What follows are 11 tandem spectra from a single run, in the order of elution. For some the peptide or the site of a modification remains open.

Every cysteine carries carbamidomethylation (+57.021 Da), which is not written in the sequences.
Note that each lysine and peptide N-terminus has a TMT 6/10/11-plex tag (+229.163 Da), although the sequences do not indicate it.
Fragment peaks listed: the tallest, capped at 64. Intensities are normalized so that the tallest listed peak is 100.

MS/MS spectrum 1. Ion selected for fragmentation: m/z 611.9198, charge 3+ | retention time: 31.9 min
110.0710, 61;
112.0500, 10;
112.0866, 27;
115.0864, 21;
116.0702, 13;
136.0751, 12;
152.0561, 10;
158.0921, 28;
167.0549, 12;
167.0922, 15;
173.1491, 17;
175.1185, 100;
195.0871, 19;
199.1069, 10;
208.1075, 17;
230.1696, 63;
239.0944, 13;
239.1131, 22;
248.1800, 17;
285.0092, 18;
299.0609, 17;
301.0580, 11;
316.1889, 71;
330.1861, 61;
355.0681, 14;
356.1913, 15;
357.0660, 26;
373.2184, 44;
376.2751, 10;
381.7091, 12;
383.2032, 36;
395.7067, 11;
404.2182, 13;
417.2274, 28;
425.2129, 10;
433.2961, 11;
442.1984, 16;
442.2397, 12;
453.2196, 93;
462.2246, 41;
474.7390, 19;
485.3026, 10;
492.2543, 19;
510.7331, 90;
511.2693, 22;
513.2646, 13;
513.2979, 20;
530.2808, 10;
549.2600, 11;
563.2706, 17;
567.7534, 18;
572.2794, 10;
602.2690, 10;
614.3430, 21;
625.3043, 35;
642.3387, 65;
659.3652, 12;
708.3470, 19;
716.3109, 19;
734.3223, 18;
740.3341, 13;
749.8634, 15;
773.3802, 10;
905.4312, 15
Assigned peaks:
* 175.1185 = y(1)
* 373.2184 = y(3)
* 659.3652 = b(4)
* 330.1861 = b(4)(2+)
* 395.7067 = b(5)(2+)
* 905.4312 = b(6)
* 453.2196 = b(6)(2+)
* 510.7331 = b(7)(2+)
* 567.7534 = b(8)(2+)
* 158.0921 = y(1)-NH3
* 356.1913 = y(3)-NH3
* 442.2397 = y(4)-H3PO4
* 602.2690 = y(5)-H3PO4
* 716.3109 = y(6)-H3PO4
* 513.2979 = b(3)-NH3
* 642.3387 = b(4)-NH3
* 773.3802 = b(5)-NH3
* 112.0866 = imm R-NH3
* 230.1696 = tag ion
Top candidate: RGSEMDN[+0.9840]NCS[+79.9663]PTR, 90%
Chemical formula: C64[13C]4H114N22[15N]O30PS2

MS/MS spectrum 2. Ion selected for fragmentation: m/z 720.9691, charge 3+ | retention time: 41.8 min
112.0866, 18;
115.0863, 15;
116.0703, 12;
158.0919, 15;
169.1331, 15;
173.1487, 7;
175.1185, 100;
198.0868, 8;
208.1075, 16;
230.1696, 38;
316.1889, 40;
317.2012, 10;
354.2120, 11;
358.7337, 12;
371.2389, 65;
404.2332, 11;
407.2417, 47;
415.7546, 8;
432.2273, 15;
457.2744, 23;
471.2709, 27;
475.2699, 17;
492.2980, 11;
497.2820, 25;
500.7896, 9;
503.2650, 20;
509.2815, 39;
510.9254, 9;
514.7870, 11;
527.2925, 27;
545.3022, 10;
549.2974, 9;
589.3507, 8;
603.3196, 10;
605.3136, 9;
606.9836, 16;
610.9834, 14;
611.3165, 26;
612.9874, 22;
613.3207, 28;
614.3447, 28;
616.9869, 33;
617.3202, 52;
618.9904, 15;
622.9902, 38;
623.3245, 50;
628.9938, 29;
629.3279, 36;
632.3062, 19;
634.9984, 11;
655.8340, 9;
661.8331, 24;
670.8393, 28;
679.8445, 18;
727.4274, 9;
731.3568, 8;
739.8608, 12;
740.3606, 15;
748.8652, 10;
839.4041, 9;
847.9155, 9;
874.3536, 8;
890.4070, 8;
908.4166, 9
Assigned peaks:
* 175.1185 = y(1)
* 371.2389 = y(3)
* 317.2012 = b(1)
* 404.2332 = b(2)
* 475.2699 = b(3)
* 316.1889 = b(4)(2+)
* 158.0919 = y(1)-NH3
* 354.2120 = y(3)-NH3
* 527.2925 = y(5)-H3PO4
* 614.3447 = b(4)-NH3
* 727.4274 = b(5)-NH3
* 407.2417 = b(6)-H3PO4(2+)
* 471.2709 = b(7)-H3PO4(2+)
* 514.7870 = b(8)-H3PO4(2+)
* 112.0866 = imm R-NH3
* 230.1696 = tag ion
Top candidate: SSARLS[+79.9663]QSS[+79.9663]QDSS[+79.9663]PVR, 65% / SSARLS[+79.9663]QSS[+79.9663]QDS[+79.9663]SPVR, 10% / SSARLS[+79.9663]QSSQDS[+79.9663]S[+79.9663]PVR, 10% / SSARLS[+79.9663]QS[+79.9663]SQDSS[+79.9663]PVR, 5%

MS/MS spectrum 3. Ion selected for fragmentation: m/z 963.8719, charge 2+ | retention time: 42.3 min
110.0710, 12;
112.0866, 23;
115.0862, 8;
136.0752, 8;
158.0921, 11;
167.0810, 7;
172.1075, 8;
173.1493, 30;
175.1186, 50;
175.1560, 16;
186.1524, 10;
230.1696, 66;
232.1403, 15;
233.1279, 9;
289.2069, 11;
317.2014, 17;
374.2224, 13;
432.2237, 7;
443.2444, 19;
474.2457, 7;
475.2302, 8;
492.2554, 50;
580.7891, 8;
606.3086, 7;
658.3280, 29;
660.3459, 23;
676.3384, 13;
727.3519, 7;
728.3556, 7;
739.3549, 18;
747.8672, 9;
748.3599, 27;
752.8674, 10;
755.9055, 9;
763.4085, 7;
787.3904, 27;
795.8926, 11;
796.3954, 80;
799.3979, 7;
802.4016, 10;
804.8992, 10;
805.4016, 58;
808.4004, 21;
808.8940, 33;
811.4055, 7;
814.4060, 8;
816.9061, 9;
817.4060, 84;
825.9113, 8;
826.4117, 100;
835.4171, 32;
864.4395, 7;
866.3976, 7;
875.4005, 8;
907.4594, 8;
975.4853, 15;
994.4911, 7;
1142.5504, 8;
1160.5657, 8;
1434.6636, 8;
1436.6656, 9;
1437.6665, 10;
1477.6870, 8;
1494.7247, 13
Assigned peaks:
* 175.1186 = y(1)
* 232.1403 = y(2)
* 492.2554 = y(4)
* 317.2014 = b(1)
* 374.2224 = b(2)
* 158.0921 = y(1)-NH3
* 474.2457 = y(4)-H2O
* 475.2302 = y(4)-NH3
* 658.3280 = y(6)-H3PO4
* 443.2444 = b(3)-H3PO4
* 606.3086 = b(4)-H3PO4
* 289.2069 = a(1)
* 112.0866 = imm R-NH3
* 136.0752 = imm Y
* 230.1696 = tag ion
Top candidate: SGS[+79.9663]YSGRS[+79.9663]PS[+79.9663]PYGR, 45% / SGS[+79.9663]YS[+79.9663]GRS[+79.9663]PSPYGR, 15% / SGSYS[+79.9663]GRS[+79.9663]PS[+79.9663]PYGR, 15% / SGS[+79.9663]YS[+79.9663]GRSPS[+79.9663]PYGR, 5%

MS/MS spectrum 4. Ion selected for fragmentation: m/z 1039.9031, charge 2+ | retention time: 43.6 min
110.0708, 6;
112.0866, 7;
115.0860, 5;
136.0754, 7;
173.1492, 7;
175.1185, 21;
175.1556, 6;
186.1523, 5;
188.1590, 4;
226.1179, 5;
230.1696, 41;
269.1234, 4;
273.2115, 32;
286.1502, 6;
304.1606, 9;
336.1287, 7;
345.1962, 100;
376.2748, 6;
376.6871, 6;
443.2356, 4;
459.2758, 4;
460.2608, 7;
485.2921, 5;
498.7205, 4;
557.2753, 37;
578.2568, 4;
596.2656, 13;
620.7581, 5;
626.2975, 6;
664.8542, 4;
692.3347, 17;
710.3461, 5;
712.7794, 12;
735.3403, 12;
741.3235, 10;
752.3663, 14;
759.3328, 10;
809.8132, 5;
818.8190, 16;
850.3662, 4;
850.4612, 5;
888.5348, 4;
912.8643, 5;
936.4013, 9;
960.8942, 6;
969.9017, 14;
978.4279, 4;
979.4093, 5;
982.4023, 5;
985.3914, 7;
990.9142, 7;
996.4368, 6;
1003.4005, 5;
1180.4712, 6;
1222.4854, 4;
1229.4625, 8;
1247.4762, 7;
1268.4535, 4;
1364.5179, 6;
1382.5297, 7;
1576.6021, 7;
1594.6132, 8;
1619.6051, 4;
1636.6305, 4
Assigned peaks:
* 175.1185 = y(1)
* 304.1606 = y(2)
* 460.2608 = y(3)
* 752.3663 = y(5)
* 996.4368 = y(7)
* 498.7205 = y(7)(2+)
* 620.7581 = y(9)(2+)
* 345.1962 = b(1)
* 557.2753 = b(3)
* 286.1502 = y(2)-H2O
* 443.2356 = y(3)-NH3
* 735.3403 = y(5)-NH3
* 850.3662 = y(6)-NH3
* 978.4279 = y(7)-H2O
* 979.4093 = y(7)-NH3
* 1222.4854 = y(9)-H2O
* 712.7794 = y(11)-H3PO4(2+)
* 1636.6305 = y(13)-H3PO4
* 818.8190 = y(13)-H3PO4(2+)
* 626.2975 = b(4)-H3PO4
* 741.3235 = b(5)-H3PO4
* 985.3914 = b(7)-H3PO4
* 1229.4625 = b(9)-H3PO4
* 990.9142 = precursor-H3PO4(2+)
* 578.2568 = int YERE
* 112.0866 = imm R-NH3
* 136.0754 = imm Y
* 230.1696 = tag ion
Top candidate: DPDS[+79.9663]DEDEDYERER, 99%
Chemical formula: C77[13C]4H121N21[15N]O40P; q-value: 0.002

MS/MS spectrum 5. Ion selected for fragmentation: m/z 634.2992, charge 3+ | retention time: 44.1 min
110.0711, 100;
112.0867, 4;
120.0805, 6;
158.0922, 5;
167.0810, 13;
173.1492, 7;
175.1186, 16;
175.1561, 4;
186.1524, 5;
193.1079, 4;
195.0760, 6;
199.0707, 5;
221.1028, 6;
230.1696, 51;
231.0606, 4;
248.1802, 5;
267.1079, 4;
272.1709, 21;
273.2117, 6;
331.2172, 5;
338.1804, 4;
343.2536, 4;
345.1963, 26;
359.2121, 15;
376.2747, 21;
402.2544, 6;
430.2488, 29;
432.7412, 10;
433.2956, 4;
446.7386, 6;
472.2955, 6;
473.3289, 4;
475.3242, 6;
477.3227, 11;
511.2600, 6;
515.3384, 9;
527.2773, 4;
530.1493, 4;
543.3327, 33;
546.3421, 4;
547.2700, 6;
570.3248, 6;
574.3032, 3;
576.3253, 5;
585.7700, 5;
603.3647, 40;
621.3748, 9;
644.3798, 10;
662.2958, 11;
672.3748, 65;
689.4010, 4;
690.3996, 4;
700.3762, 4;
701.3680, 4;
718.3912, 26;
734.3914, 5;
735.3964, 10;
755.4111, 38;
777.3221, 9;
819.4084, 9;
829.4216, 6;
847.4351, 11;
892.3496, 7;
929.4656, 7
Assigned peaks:
* 376.2747 = y(1)
* 477.3227 = y(2)
* 359.2121 = b(1)
* 430.2488 = b(2)
* 543.3327 = b(3)
* 672.3748 = b(4)
* 819.4084 = b(5)
* 546.3421 = y(3)-H3PO4
* 603.3647 = y(4)-H3PO4
* 718.3912 = y(5)-H3PO4
* 847.4351 = y(6)-H3PO4
* 755.4111 = b(5)-CH4SO
* 331.2172 = a(1)
* 402.2544 = a(2)
* 515.3384 = a(3)
* 644.3798 = a(4)
* 267.1079 = int HE
* 110.0711 = imm H
* 230.1696 = tag ion
Top candidate: EAIEM[+15.9949]HEN[+0.9840]GS[+79.9663]TK, 90%
Chemical formula: C70[13C]8H128N17[15N]2O31PS

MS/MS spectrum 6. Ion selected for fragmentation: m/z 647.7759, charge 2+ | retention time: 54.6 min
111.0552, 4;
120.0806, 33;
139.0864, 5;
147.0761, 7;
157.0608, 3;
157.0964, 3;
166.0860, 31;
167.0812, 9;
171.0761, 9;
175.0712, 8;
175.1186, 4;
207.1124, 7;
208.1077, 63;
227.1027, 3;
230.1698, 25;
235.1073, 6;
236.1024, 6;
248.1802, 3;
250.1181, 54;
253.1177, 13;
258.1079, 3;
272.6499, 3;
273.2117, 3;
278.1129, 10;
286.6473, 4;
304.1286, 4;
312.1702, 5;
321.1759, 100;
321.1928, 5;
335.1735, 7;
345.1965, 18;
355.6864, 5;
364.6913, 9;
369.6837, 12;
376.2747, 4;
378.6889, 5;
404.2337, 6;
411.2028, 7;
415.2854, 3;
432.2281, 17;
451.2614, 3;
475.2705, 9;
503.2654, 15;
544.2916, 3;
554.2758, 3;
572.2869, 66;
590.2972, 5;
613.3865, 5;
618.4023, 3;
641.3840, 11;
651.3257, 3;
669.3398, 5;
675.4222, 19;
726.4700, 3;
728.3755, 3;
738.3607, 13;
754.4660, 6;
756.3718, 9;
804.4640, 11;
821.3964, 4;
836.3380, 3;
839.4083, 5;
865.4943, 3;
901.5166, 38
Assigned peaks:
* 166.0860 = y(1)
* 253.1177 = y(2)
* 345.1965 = b(1)
* 432.2281 = b(2)
* 503.2654 = b(3)
* 235.1073 = y(2)-H2O
* 572.2869 = b(4)-H3PO4
* 669.3398 = b(5)-H3PO4
* 756.3718 = b(6)-H3PO4
* 836.3380 = b(6)-H2O
* 404.2337 = a(2)
* 475.2705 = a(3)
* 120.0806 = imm F
* 230.1698 = tag ion
Top candidate: DSAS[+79.9663]PSTSSF, 95%
Chemical formula: C48[13C]4H81N11[15N]O24P

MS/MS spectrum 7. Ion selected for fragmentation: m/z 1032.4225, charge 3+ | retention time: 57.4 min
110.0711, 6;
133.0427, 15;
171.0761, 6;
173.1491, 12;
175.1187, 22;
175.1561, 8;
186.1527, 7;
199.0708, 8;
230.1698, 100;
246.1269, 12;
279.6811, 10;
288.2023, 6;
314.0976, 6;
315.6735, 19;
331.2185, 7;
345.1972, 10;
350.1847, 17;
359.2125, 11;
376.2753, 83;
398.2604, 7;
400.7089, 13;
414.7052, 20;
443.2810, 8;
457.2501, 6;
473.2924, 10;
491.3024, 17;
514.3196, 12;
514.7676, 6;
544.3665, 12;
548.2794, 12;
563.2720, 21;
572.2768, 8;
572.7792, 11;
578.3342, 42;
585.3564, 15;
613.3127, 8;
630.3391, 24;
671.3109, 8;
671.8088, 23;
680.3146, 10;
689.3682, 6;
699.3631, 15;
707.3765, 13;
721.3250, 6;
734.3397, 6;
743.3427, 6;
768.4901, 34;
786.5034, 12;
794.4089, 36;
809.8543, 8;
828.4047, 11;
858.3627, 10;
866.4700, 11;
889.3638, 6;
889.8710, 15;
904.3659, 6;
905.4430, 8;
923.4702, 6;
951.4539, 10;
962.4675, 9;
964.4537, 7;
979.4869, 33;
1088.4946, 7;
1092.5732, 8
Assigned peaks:
* 376.2753 = y(1)
* 491.3024 = y(2)
* 578.3342 = y(3)
* 707.3765 = y(4)
* 794.4089 = y(5)
* 979.4869 = y(7)
* 1092.5732 = y(8)
* 359.2125 = b(1)
* 630.3391 = b(3)
* 315.6735 = b(3)(2+)
* 473.2924 = y(2)-H2O
* 689.3682 = y(4)-H2O
* 905.4430 = y(6)-NH3
* 962.4675 = y(7)-NH3
* 613.3127 = b(3)-NH3
* 699.3631 = b(4)-H3PO4
* 350.1847 = b(4)-H3PO4(2+)
* 828.4047 = b(5)-H3PO4
* 414.7052 = b(5)-H3PO4(2+)
* 514.7676 = b(7)-H3PO4(2+)
* 572.2768 = b(8)-H3PO4(2+)
* 680.3146 = b(10)-H3PO4(2+)
* 331.2185 = a(1)
* 133.0427 = imm C(cam)
* 230.1698 = tag ion
* 572.7792 = b(8)-H3PO4(2+) iso1
Top candidate: ERDS[+79.9663]ELSDTDS[+79.9663]GCCLGQSESDK with an M+2 precursor, 90% / ERDS[+79.9663]ELSDT[+79.9663]DSGCCLGQSESDK with an M+2 precursor, 5%
Chemical formula: C109[13C]8H193N31[15N]2O56P2S2

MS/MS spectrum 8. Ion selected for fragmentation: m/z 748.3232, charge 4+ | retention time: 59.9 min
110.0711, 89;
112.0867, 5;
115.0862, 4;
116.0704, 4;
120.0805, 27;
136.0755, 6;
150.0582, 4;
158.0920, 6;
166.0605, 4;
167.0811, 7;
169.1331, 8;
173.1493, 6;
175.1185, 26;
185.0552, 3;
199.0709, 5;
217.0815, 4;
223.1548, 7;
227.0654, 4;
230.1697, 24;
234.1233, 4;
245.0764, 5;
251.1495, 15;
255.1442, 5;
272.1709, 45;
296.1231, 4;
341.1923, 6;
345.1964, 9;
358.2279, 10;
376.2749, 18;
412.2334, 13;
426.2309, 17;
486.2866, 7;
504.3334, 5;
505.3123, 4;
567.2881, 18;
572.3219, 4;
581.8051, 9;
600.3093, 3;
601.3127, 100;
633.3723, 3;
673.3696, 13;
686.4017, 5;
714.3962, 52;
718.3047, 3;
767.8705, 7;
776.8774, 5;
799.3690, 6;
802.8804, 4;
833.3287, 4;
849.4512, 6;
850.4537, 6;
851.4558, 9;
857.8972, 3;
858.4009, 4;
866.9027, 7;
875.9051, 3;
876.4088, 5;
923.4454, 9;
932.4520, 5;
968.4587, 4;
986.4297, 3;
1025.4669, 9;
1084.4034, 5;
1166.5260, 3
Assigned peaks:
* 175.1185 = y(1)
* 272.1709 = y(2)
* 358.2279 = b(1)
* 486.2866 = b(2)
* 601.3127 = b(3)
* 714.3962 = b(4)
* 851.4558 = b(5)
* 426.2309 = b(5)(2+)
* 158.0920 = y(1)-NH3
* 255.1442 = y(2)-NH3
* 341.1923 = y(3)-H3PO4
* 567.2881 = y(5)-H3PO4
* 581.8051 = b(8)-H3PO4(2+)
* 686.4017 = a(4)
* 223.1548 = int LH-CO
* 251.1495 = int LH
* 110.0711 = imm H
* 112.0867 = imm R-NH3
* 136.0755 = imm Y
* 230.1697 = tag ion
Top candidate: QQDLHLES[+79.9663]PQRQPEYS[+79.9663]PES[+79.9663]PR, 65% / QQDLHLES[+79.9663]PQRQPEY[+79.9663]SPES[+79.9663]PR, 25% / QQDLHLESPQRQPEY[+79.9663]S[+79.9663]PES[+79.9663]PR, 10%

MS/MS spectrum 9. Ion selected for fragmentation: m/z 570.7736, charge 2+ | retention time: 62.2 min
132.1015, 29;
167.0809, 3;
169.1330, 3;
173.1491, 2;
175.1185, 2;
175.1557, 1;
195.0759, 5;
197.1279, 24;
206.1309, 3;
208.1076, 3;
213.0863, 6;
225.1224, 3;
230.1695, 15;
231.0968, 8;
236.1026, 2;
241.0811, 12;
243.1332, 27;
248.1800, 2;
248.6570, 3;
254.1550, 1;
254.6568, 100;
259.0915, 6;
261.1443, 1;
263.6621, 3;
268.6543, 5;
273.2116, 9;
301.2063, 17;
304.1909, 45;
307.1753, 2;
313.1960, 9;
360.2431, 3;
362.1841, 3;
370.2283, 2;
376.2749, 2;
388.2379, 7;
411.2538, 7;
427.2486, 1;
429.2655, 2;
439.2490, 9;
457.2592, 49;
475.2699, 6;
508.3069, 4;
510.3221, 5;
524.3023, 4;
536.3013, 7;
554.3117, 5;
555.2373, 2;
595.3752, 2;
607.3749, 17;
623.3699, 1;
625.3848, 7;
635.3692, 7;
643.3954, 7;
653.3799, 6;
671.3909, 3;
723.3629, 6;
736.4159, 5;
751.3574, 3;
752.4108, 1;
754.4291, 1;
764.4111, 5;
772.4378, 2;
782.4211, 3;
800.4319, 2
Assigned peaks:
* 132.1015 = y(1)
* 261.1443 = y(2)
* 301.2063 = b(1)
* 388.2379 = b(2)
* 555.2373 = b(3)
* 751.3574 = b(5)
* 243.1332 = y(2)-H2O
* 370.2283 = b(2)-H2O
* 457.2592 = b(3)-H3PO4
* 554.3117 = b(4)-H3PO4
* 653.3799 = b(5)-H3PO4
* 782.4211 = b(6)-H3PO4
* 273.2116 = a(1)
* 360.2431 = a(2)
* 723.3629 = a(5)
* 230.1695 = tag ion
Top candidate: ASS[+79.9663]PVEEL, 99%
Chemical formula: C43[13C]4H79N9[15N]O20P; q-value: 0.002

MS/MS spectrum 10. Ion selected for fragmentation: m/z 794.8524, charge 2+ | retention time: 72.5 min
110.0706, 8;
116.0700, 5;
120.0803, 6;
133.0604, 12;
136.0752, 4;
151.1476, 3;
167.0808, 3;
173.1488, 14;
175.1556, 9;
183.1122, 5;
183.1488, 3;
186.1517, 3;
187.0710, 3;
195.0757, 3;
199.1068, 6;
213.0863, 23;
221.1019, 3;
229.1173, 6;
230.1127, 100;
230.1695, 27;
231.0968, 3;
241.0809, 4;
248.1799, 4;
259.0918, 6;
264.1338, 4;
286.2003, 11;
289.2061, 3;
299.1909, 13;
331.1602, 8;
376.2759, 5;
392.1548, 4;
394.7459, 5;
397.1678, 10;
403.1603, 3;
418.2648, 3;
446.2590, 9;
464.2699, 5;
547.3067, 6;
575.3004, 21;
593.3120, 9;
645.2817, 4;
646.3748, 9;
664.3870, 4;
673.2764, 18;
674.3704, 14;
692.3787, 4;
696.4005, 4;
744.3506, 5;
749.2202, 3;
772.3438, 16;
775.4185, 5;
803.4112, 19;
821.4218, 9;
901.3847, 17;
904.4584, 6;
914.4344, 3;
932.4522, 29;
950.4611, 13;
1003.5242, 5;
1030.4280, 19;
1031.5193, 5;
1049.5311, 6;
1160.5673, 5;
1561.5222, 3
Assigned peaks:
* 133.0604 = y(1)
* 230.1127 = y(2)
* 331.1602 = y(3)
* 397.1678 = b(1)
* 673.2764 = b(3)
* 772.3438 = b(4)
* 901.3847 = b(5)
* 1030.4280 = b(6)
* 213.0863 = y(2)-NH3
* 446.2590 = b(2)-H3PO4
* 575.3004 = b(3)-H3PO4
* 674.3704 = b(4)-H3PO4
* 803.4112 = b(5)-H3PO4
* 932.4522 = b(6)-H3PO4
* 1031.5193 = b(7)-H3PO4
* 1160.5673 = b(8)-H3PO4
* 645.2817 = a(3)
* 744.3506 = a(4)
* 199.1068 = int TP
* 229.1173 = int EV
* 231.0968 = int ET
* 241.0809 = int EE-H2O
* 259.0918 = int EE
* 120.0803 = imm F
* 230.1695 = tag ion
Top candidate: S[+79.9663]FEVEEVETPN, 99%
Chemical formula: C63[13C]4H103N13[15N]O28P

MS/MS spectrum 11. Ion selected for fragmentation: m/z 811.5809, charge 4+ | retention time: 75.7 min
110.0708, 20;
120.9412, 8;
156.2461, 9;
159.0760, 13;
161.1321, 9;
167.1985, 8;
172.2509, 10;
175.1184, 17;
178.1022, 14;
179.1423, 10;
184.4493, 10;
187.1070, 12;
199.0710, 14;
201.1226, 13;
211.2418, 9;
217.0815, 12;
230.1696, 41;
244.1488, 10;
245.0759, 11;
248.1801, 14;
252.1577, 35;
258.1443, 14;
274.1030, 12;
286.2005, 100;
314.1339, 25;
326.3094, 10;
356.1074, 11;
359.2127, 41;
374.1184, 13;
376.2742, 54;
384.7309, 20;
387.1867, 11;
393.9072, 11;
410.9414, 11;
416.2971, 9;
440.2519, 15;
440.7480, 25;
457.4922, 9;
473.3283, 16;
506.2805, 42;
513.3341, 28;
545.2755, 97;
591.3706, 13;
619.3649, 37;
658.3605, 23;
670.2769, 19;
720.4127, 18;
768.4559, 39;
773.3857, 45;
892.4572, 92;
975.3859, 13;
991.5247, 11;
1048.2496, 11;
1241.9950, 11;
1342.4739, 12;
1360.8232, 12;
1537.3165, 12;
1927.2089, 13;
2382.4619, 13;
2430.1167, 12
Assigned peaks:
* 376.2742 = y(1)
* 513.3341 = y(2)
* 768.4559 = y(5)
* 384.7309 = y(5)(2+)
* 359.2127 = b(1)
* 545.2755 = b(3)
* 658.3605 = b(4)
* 773.3857 = b(5)
* 440.2519 = y(6)-NH3(2+)
* 356.1074 = int EED-H2O
* 374.1184 = int EED
* 110.0708 = imm H
* 230.1696 = tag ion
Top candidate: EADIDS[+79.9663]S[+79.9663]DES[+79.9663]DIEEDIDQPSAHK, 75%

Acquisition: The sample analysed here came from Homo sapiens. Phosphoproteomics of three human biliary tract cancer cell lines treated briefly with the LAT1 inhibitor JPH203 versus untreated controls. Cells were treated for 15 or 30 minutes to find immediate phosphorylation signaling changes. Sample conditions: material: biliary tract cancer cells; strain: KKU-100; time: 15 min; extract: Fe(III)-IMAC phosphopeptide enrichment. The peptides come from proteins digested with trypsin. Spectra from Q Exactive.